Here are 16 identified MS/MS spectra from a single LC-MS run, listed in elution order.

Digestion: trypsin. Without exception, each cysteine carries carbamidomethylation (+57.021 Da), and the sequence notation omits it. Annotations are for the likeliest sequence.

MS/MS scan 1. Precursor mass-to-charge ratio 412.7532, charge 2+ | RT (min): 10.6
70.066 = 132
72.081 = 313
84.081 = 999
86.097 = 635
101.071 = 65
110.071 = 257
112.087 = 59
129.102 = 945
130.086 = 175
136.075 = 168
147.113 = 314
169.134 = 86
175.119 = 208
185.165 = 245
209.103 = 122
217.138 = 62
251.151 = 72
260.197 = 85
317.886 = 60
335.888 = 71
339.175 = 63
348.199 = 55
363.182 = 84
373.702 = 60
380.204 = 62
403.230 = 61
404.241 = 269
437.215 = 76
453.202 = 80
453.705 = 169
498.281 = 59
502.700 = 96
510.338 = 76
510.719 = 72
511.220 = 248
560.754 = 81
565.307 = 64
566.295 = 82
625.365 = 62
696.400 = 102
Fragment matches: [(147.113, "y1 +K"), (260.197, "y2 +L"), (510.338, "y4 +IH"), (625.365, "y5 +D"), (696.400, "y6 +A"), (565.307, "b5"), (129.102, "y1-H2O"), (130.086, "y1-NH3"), (404.241, "p-NH3++"), (437.215, "int(ADIH)"), (84.081, "Imm-K-NH3"), (86.097, "Imm-L/I"), (110.071, "Imm-H")]
Likeliest peptide: KADIHLK (99%)
Formula: C37H65N11O10; Mass error: +0.3 ppm; Explained intensity: 58%; Measured neutral mass: 823.492 Da

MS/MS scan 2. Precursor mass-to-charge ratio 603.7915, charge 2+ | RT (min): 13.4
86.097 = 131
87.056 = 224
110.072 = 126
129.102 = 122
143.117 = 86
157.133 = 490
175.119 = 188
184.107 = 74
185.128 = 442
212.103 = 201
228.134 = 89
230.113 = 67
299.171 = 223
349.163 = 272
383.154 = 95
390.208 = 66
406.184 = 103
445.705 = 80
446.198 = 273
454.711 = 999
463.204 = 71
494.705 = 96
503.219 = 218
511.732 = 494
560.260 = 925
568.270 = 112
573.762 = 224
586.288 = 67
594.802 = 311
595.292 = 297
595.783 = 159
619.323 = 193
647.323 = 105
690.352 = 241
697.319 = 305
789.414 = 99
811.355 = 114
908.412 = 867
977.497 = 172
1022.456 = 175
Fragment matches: [(175.119, "y1 +R"), (463.204, "y3 +CQ"), (560.260, "y4 +P"), (697.319, "y5 +H"), (349.163, "y5++"), (811.355, "y6 +N"), (406.184, "y6++"), (908.412, "y7 +P"), (454.711, "y7++"), (1022.456, "y8 +N"), (511.732, "y8++"), (568.270, "y9++ +L"), (185.128, "b2 +AL"), (299.171, "b3 +N"), (647.323, "b6 +PNH"), (446.198, "y7-NH3++"), (503.219, "y8-NH3++"), (157.133, "a2"), (184.107, "int(NP-CO)"), (212.103, "int(NP)"), (228.134, "int(LN)"), (86.097, "Imm-L/I"), (87.056, "Imm-N"), (110.072, "Imm-H")]
Likeliest peptide: ALNPNHPCQR (99%)
Formula: C49H79N19O15S; Mass error: -3.3 ppm; Explained intensity: 75%; Measured neutral mass: 1205.568 Da

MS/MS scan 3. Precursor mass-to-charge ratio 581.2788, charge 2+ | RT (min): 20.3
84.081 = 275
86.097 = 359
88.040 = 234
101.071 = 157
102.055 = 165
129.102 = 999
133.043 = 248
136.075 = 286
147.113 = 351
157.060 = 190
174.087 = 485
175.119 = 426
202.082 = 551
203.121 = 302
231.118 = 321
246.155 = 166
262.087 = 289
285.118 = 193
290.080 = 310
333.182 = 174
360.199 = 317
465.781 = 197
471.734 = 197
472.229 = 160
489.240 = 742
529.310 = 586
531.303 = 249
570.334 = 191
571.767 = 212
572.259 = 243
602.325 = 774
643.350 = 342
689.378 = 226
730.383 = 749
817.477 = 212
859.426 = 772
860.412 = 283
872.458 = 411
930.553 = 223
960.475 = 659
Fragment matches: [(175.119, "y1 +R"), (246.155, "y2 +A"), (360.199, "y3 +N"), (489.240, "y4 +E"), (602.325, "y5 +I"), (730.383, "y6 +Q"), (859.426, "y7 +E"), (960.475, "y8 +T"), (202.082, "b2 +NS"), (471.734, "y8-H2O++"), (472.229, "y8-NH3++"), (285.118, "b3-H2O"), (174.087, "a2"), (86.097, "Imm-L/I"), (101.071, "Imm-Q"), (102.055, "Imm-E")]
Likeliest peptide: NSTEQIENAR (99%)
Formula: C45H76N16O20; Mass error: +0.7 ppm; Explained intensity: 48%; Measured neutral mass: 1160.543 Da

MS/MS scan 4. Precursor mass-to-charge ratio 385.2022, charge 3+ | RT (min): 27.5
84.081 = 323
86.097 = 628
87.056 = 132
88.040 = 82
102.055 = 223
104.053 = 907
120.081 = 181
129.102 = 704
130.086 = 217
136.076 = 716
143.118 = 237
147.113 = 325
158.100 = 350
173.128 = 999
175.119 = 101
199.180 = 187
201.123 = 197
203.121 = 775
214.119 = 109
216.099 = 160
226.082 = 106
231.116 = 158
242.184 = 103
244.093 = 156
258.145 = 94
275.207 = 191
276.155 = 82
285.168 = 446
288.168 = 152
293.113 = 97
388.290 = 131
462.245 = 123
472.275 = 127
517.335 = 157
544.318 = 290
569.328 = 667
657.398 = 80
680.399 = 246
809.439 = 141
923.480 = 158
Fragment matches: [(147.113, "y1 +K"), (275.207, "y2 +K"), (388.290, "y3 +I"), (517.335, "y4 +E"), (680.399, "y5 +Y"), (809.439, "y6 +E"), (923.480, "y7 +N"), (462.245, "y7++"), (231.116, "b2 +MV"), (129.102, "y1-H2O"), (130.086, "y1-NH3"), (203.121, "a2"), (214.119, "int(VN)"), (216.099, "int(NE-CO)"), (226.082, "int(NE-H2O)"), (242.184, "int(IK)"), (244.093, "int(NE)"), (293.113, "int(EY)"), (84.081, "Imm-K-NH3"), (86.097, "Imm-L/I"), (87.056, "Imm-N"), (102.055, "Imm-E"), (104.053, "Imm-M"), (136.076, "Imm-Y")]
Likeliest peptide: MVNEYEIKK (99%)
Formula: C51H84N12O16S; Mass error: -0.1 ppm; Explained intensity: 62%; Measured neutral mass: 1152.585 Da

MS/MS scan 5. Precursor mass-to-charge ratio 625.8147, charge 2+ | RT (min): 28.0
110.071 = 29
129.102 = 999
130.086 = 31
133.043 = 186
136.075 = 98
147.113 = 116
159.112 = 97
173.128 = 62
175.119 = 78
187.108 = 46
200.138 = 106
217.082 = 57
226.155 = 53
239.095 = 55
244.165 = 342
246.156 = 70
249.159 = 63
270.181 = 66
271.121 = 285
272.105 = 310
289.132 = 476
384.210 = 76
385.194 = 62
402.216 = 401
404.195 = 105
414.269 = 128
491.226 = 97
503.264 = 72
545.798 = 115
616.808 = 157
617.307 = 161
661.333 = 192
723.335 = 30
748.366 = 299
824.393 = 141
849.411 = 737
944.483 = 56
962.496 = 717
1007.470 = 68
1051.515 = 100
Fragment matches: [(147.113, "y1 +K"), (404.195, "y3 +PC"), (503.264, "y4 +V"), (661.333, "y6 +SA"), (748.366, "b7"), (944.483, "b9 +VP"), (129.102, "y1-H2O"), (130.086, "y1-NH3"), (289.132, "y2-H2O"), (249.159, "a2"), (616.808, "p-H2O++"), (133.043, "Imm-C(cam)"), (136.075, "Imm-Y"), (617.307, "p-H2O++ iso1")]
Likeliest peptide: YLNAQSAVPCK (99%)
Formula: C54H87N15O17S; Mass error: +1.9 ppm; Explained intensity: 41%; Measured neutral mass: 1249.615 Da

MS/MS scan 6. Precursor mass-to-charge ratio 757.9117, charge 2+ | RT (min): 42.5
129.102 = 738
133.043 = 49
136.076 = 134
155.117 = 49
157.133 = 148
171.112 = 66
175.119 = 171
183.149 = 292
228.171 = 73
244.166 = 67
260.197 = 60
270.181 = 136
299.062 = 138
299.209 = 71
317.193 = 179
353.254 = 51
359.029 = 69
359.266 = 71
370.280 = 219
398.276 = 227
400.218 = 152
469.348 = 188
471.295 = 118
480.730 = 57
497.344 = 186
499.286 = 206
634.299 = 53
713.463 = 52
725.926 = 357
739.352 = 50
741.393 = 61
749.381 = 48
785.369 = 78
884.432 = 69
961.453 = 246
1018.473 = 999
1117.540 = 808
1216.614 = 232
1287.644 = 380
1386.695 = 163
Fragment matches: [(175.119, "y1 +R"), (317.193, "y3 +AA"), (634.299, "y6 +AMD"), (961.453, "y10"), (1018.473, "y11 +G"), (1117.540, "y12 +V"), (1216.614, "y13 +V"), (1287.644, "y14 +A"), (228.171, "b2 +KV"), (299.209, "b3 +A"), (398.276, "b4 +V"), (497.344, "b5 +V"), (370.280, "a4"), (469.348, "a5"), (171.112, "int(VA)"), (270.181, "int(VAV)")]
Likeliest peptide: KVAVVGGGNVAMDAAR (99%)
Formula: C63H111N21O20S; Mass error: +3.5 ppm; Explained intensity: 56%; Measured neutral mass: 1513.809 Da

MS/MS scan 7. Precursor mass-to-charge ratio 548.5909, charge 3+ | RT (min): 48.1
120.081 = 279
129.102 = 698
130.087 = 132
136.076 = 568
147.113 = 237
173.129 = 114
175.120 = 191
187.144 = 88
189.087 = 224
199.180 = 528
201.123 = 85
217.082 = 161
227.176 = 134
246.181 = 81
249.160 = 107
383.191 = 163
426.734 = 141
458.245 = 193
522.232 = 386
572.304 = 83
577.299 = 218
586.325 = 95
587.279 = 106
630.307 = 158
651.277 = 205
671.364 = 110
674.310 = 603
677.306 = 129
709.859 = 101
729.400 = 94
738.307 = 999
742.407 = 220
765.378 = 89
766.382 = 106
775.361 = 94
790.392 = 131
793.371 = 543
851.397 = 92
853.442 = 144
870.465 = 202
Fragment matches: [(175.120, "y1 +R"), (522.232, "y4 +AM[+15.9949]E"), (651.277, "y5 +E"), (738.307, "y6 +S"), (851.397, "y7 +I"), (217.082, "b2 +SE"), (630.307, "b6"), (793.371, "b7 +Y"), (587.279, "y5-CH4SO"), (674.310, "y6-CH4SO"), (775.361, "b7-H2O"), (189.087, "a2"), (765.378, "a7"), (173.129, "int(IS-CO)"), (201.123, "int(IS)"), (136.076, "Imm-Y")]
Likeliest peptide: SEKVGEYISEAM[+15.9949]ER (99%)
Formula: C68H110N18O27S; Mass error: +0.0 ppm; Explained intensity: 51%; Measured neutral mass: 1642.751 Da

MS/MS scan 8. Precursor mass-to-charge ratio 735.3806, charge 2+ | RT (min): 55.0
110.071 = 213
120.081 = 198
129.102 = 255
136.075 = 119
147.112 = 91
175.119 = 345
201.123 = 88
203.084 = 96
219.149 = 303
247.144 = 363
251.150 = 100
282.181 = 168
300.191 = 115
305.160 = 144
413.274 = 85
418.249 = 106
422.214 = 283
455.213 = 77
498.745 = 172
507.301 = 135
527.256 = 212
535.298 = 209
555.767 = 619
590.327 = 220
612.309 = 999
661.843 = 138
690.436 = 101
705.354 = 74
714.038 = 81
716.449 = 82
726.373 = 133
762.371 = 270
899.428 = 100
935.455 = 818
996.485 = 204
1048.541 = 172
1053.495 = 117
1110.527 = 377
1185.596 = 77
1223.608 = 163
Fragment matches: [(175.119, "y1 +R"), (590.327, "y6"), (705.354, "y7 +D"), (762.371, "y8 +G"), (899.428, "y9 +H"), (996.485, "y10 +P"), (498.745, "y10++"), (1053.495, "y11 +G"), (527.256, "y11++"), (1110.527, "y12 +G"), (555.767, "y12++"), (1223.608, "y13 +I"), (612.309, "y13++"), (661.843, "y14++ +V"), (247.144, "b2 +FV"), (219.149, "a2"), (726.373, "p-H2O++"), (110.071, "Imm-H"), (120.081, "Imm-F")]
Likeliest peptide: FVIGGPHGDSGLTGR (99%)
Formula: C64H100N20O20; Mass error: +3.0 ppm; Explained intensity: 61%; Measured neutral mass: 1468.747 Da

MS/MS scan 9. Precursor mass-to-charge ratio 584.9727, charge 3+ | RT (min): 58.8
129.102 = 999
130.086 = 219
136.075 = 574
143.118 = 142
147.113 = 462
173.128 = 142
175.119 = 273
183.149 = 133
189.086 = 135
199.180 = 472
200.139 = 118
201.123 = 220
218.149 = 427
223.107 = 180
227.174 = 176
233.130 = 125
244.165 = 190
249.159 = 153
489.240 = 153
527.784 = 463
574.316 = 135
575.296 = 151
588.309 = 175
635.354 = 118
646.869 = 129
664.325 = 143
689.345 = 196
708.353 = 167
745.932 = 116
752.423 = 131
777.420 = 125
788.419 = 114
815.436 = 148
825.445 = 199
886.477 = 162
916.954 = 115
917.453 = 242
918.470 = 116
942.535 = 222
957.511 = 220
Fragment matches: [(147.113, "y1 +K"), (218.149, "y2 +A"), (574.316, "y6"), (689.345, "y7 +D"), (788.419, "y8 +V"), (917.453, "y9 +E"), (189.086, "b2 +ST"), (708.353, "b6"), (129.102, "y1-H2O"), (130.086, "y1-NH3"), (200.139, "y2-H2O"), (201.123, "y2-NH3"), (136.075, "Imm-Y")]
Likeliest peptide: STDKYIKEVDAAVDAK (99%)
Formula: C76H125N19O28; Mass error: +1.2 ppm; Explained intensity: 45%; Measured neutral mass: 1751.896 Da

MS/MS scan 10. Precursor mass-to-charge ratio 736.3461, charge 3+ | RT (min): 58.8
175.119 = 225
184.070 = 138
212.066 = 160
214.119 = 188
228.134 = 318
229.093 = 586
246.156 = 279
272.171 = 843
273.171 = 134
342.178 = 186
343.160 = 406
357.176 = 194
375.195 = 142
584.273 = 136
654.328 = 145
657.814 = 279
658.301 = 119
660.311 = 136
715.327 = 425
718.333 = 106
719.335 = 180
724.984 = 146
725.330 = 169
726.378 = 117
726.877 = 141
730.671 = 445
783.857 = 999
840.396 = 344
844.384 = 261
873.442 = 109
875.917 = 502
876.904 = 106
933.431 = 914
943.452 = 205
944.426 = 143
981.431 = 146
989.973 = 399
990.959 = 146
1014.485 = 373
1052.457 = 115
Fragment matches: [(175.119, "y1 +R"), (246.156, "y2 +A"), (375.195, "y3 +E"), (657.814, "y11++"), (715.327, "y12++ +D"), (783.857, "y13++ +H"), (840.396, "y14++ +I"), (875.917, "y15++ +A"), (933.431, "y16++ +D"), (989.973, "y17++ +L"), (229.093, "b2 +NN"), (342.178, "b3 +L"), (212.066, "b2-NH3"), (730.671, "p-NH3+++"), (228.134, "int(NL)"), (343.160, "int(NLD)")]
Likeliest peptide: NNLDAIHDTVHEMARDEAR (99%)
Formula: C89H143N31O33S; Mass error: -0.9 ppm; Explained intensity: 60%; Measured neutral mass: 2206.016 Da

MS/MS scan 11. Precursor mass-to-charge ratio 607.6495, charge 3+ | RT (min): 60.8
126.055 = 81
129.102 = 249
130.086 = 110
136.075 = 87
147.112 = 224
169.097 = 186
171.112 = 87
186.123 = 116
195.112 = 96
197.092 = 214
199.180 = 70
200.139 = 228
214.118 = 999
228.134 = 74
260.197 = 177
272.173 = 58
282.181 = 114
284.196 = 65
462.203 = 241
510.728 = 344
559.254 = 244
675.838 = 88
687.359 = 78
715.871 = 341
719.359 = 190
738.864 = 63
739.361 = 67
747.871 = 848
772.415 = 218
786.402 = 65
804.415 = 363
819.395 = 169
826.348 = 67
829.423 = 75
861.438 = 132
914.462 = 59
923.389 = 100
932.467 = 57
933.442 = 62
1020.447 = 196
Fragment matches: [(147.112, "y1 +K"), (260.197, "y2 +L"), (675.838, "y11++"), (719.359, "y12++ +S"), (747.871, "y13++ +G"), (804.415, "y14++ +I"), (861.438, "y15++ +N"), (214.118, "b2 +VN"), (129.102, "y1-H2O"), (130.086, "y1-NH3"), (687.359, "y12-CH4SO++"), (715.871, "y13-CH4SO++"), (738.864, "y13-H2O++"), (739.361, "y13-NH3++"), (772.415, "y14-CH4SO++"), (197.092, "b2-NH3"), (186.123, "a2"), (171.112, "int(IG)"), (200.139, "int(NI-CO)"), (228.134, "int(NI)")]
Likeliest peptide: VNIGSSFENRPM[+15.9949]NVLK (90%)
Formula: C78H129N23O25S; Mass error: +0.9 ppm; Explained intensity: 67%; Organism: Homo sapiens; Measured neutral mass: 1819.927 Da

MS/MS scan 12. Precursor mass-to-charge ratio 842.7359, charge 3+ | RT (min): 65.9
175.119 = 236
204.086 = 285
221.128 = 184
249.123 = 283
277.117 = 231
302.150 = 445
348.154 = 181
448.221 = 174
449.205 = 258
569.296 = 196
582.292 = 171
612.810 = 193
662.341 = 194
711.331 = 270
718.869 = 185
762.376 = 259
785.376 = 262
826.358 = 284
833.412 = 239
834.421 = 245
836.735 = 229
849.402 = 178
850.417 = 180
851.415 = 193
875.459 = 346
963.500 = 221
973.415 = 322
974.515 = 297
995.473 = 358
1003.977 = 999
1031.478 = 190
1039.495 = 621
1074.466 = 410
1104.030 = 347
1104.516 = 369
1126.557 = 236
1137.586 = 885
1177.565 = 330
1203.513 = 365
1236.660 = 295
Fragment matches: [(582.292, "y5"), (711.331, "y6 +E"), (826.358, "y7 +D"), (973.415, "y8 +F"), (1074.466, "y9 +T"), (1203.513, "y10 +E"), (1003.977, "y17++"), (1039.495, "y18++ +A"), (1104.030, "y19++ +E"), (1177.565, "y20++ +F"), (785.376, "y20+++"), (449.205, "b4"), (1137.586, "b10"), (569.296, "b10++"), (612.810, "b11++ +S"), (662.341, "b12++ +V"), (995.473, "y17-NH3++"), (302.150, "b3-H2O"), (836.735, "p-H2O+++"), (221.128, "int(TF-CO)"), (249.123, "int(TF)"), (277.117, "int(FE)"), (348.154, "int(FEA)")]
Likeliest peptide: ATFEAPLRHNSVETFDEYNTGK (99%)
Formula: C111H164N30O38; Mass error: +1.4 ppm; Explained intensity: 66%; Measured neutral mass: 2525.186 Da

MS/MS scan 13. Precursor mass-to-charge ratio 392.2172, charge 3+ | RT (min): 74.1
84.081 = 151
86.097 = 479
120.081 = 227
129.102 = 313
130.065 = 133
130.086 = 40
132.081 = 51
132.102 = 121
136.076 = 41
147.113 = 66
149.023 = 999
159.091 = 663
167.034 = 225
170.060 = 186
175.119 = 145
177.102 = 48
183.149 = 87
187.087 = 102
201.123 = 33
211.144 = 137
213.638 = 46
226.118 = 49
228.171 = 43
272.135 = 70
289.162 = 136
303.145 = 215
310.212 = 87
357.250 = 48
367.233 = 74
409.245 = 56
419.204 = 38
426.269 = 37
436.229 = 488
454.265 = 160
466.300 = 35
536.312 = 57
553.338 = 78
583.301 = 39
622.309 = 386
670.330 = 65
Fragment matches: [(175.119, "y1 +R"), (289.162, "y2 +N"), (436.229, "y3 +F"), (622.309, "y4 +W"), (454.265, "b4"), (553.338, "b5 +V"), (272.135, "y2-NH3"), (419.204, "y3-NH3"), (303.145, "y4-NH3++"), (226.118, "b2-H2O"), (536.312, "b5-NH3"), (426.269, "a4"), (183.149, "int(PL-CO)"), (211.144, "int(PL)"), (310.212, "int(PLV)"), (84.081, "Imm-K-NH3"), (86.097, "Imm-L/I"), (120.081, "Imm-F"), (159.091, "Imm-W")]
Likeliest peptide: DKPLVWFNR (99%)
Formula: C56H83N15O13; Mass error: +0.2 ppm; Explained intensity: 57%; Measured neutral mass: 1173.630 Da

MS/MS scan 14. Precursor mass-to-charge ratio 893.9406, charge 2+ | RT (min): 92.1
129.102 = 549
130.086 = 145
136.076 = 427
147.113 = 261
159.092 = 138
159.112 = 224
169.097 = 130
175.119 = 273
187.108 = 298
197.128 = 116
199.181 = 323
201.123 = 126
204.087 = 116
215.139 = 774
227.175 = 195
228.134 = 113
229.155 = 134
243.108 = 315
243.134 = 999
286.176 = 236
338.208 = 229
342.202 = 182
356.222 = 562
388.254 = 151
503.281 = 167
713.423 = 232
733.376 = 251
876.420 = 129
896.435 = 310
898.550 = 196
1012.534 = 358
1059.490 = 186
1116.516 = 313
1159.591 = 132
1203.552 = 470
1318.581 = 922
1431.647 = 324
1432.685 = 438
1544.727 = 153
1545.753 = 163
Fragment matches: [(147.113, "y1 +K"), (388.254, "y3 +QI"), (503.281, "y4 +D"), (733.376, "y6 +TE"), (896.435, "y7 +Y"), (1059.490, "y8 +Y"), (1116.516, "y9 +G"), (1203.552, "y10 +S"), (1318.581, "y11 +D"), (1431.647, "y12 +I"), (1544.727, "y13 +L"), (243.134, "b2 +EI"), (356.222, "b3 +L"), (129.102, "y1-H2O"), (130.086, "y1-NH3"), (338.208, "b3-H2O"), (215.139, "a2"), (199.181, "int(IL-CO)"), (227.175, "int(IL)"), (342.202, "int(LID)"), (136.076, "Imm-Y")]
Likeliest peptide: EILIDSGYYTEDQIK (98%)
Formula: C80H123N17O29; Mass error: -0.3 ppm; Explained intensity: 67%; Measured neutral mass: 1785.867 Da

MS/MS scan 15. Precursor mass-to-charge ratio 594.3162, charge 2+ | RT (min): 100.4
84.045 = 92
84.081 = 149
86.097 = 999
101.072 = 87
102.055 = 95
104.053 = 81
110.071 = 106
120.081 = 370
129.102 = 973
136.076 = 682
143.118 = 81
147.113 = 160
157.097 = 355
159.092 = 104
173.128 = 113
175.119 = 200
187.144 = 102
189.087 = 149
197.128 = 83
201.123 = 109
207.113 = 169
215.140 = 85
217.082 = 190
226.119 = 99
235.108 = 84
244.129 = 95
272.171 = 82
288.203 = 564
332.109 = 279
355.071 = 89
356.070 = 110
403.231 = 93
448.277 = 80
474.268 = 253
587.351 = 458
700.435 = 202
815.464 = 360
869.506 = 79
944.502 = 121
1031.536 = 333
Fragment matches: [(175.119, "y1 +R"), (288.203, "y2 +L"), (403.231, "y3 +D"), (474.268, "y4 +A"), (587.351, "y5 +L"), (700.435, "y6 +I"), (815.464, "y7 +D"), (944.502, "y8 +E"), (1031.536, "y9 +S"), (157.097, "b2 +GV"), (244.129, "b3 +S"), (226.119, "b3-H2O"), (129.102, "a2"), (189.087, "int(SE-CO)"), (217.082, "int(SE)"), (332.109, "int(SED)"), (84.045, "Imm-E-H2O"), (86.097, "Imm-L/I"), (102.055, "Imm-E")]
Likeliest peptide: GVSEDILADLR (99%)
Formula: C50H86N14O19; Mass error: -1.3 ppm; Explained intensity: 66%; Measured neutral mass: 1186.618 Da

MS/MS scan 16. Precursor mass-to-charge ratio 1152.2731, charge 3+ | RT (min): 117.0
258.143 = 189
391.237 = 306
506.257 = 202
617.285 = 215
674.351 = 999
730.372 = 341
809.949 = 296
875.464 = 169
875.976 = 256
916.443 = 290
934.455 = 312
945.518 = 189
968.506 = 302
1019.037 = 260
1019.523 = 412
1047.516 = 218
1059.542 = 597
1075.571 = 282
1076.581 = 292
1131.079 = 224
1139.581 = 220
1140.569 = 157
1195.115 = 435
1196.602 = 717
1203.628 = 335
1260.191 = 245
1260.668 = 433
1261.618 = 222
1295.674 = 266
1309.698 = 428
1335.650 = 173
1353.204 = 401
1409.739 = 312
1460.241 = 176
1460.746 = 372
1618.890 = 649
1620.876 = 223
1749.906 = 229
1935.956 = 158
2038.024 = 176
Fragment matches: [(391.237, "y3 +MIK"), (506.257, "y4 +D"), (674.351, "y6 +PA"), (945.518, "y9 +TGI"), (1059.542, "y11 +GG"), (1196.602, "y12 +H"), (1309.698, "y13 +L"), (1618.890, "y16 +PLV"), (809.949, "y16++"), (258.143, "b3 +GLS"), (934.455, "b9"), (1047.516, "b10 +I"), (617.285, "b6-H2O"), (730.372, "b7-H2O"), (916.443, "b9-H2O")]
Likeliest peptide: GLSFETLDAIQKLTGDM[+15.9949]PLVLHGGTGIPADMIK (90%)
Formula: C153H252N38O48S2; Mass error: +2.5 ppm; Explained intensity: 47%; Measured neutral mass: 3453.797 Da